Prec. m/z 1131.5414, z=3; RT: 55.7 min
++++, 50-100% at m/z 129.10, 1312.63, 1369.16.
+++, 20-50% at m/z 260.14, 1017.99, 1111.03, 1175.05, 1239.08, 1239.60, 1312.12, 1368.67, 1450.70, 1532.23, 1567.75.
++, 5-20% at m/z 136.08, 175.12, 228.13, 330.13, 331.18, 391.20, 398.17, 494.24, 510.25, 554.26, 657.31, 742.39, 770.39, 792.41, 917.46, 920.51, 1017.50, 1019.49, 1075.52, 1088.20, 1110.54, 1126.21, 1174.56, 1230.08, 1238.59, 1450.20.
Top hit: MKAYYIFQQADEETISNILDWMRNQER (60%) / MKAYYIFQQADEQTISDILDWMRNQER (25%)
Neutral mass: 3391.602 Da
Peak assignments (best match): 175.12 is y1, 1019.49 is y7, 510.25 is y7++, 1017.50 is y16++, 1174.56 is y19++, 1238.59 is y20++, 1312.12 is y21++, 1368.67 is y22++, 1450.20 is y23++, 260.14 is b2, 331.18 is b3, 494.24 is b4, 657.31 is b5, 770.39 is b6, 917.46 is b7, 1230.08 is y20-NH3++, 742.39 is a6, 398.17 is internal AYY, 136.08 is imm Y, 1017.99 is y16++ M+1, 1175.05 is y19++ M+1, 1312.63 is y21++ M+1, 1369.16 is y22++ M+1, 1450.70 is y23++ M+1

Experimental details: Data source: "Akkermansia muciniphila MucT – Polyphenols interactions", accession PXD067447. The sample is from Akkermansia muciniphila ATCC BAA-835. Conditions of this sample: strain: MucT (ATCC BAA-835); material: cells; medium: basal medium; treatment: vehicle control; time: 21 h. The digest was prepared with trypsin. The peptide ions were fragmented by HCD; the mass spectrometer was Orbitrap Exploris 480.